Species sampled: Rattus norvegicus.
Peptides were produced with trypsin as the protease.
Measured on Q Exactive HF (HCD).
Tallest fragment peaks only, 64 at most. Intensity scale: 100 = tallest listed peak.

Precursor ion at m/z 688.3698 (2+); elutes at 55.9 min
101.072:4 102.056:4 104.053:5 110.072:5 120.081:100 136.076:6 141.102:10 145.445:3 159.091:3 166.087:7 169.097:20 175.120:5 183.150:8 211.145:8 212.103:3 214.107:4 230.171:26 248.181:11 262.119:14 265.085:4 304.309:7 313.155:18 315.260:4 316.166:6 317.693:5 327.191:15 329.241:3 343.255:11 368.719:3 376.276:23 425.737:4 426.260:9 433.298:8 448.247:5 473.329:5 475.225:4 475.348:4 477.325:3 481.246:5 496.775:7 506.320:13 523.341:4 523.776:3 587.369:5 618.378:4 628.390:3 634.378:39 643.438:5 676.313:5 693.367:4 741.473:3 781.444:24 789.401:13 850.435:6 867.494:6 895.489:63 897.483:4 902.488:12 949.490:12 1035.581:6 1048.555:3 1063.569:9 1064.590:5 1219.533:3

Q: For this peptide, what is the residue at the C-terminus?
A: F (phenylalanine).

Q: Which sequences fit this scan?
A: [+229.1629]-LYQFNPAFF [high, 99%]

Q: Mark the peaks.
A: imm. F = 120.081; b(5) = 895.489; b(3) = 634.378; intact tag = 230.171; b(4) = 781.444; PA internal = 169.097; y(2) = 313.155; FN internal = 262.119; b(2) = 506.320; b(1) = 343.255; PA-28 internal = 141.102; y(1) = 166.087; PAF internal = 316.166; imm. Y = 136.076; a(5) = 867.494; y(4) = 481.246; a(1) = 315.260; imm. Q = 101.072; NP internal = 212.103

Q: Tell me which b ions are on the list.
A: b1, b2, b3, b4 and b5.

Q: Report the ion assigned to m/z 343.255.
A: At m/z 343.255 the ion is b(1), which denotes the first residue (L), charge 1+.

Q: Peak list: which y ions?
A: y1, y2 and y4.